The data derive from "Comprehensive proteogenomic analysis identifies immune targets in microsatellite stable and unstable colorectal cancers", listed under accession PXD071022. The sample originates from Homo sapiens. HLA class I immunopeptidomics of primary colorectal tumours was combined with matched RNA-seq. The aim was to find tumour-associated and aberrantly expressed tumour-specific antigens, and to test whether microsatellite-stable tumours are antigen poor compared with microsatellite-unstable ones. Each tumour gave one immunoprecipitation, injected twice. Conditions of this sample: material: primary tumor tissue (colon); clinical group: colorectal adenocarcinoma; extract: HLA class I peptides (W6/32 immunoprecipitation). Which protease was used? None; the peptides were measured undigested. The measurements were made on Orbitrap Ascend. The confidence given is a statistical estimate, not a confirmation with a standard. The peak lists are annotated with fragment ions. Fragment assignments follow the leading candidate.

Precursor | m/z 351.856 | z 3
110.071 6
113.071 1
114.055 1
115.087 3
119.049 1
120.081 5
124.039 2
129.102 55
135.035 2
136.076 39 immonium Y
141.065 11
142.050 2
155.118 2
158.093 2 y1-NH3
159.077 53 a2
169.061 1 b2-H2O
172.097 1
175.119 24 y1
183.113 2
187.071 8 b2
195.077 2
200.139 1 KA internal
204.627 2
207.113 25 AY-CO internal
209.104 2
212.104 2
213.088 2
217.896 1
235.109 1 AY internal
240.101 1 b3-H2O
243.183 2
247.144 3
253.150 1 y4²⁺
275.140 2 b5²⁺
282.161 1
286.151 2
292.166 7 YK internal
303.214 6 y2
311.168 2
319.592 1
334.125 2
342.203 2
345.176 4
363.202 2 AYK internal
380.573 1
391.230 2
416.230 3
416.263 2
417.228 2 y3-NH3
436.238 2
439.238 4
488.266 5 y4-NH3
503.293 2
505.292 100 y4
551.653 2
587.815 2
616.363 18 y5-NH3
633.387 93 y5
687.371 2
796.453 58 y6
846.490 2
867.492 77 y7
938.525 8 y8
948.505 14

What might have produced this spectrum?
DAAYKAMKR
Est. probability: 99%

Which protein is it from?
Unconventional myosin-Id (MYO1D, O94832), residues 83 to 91.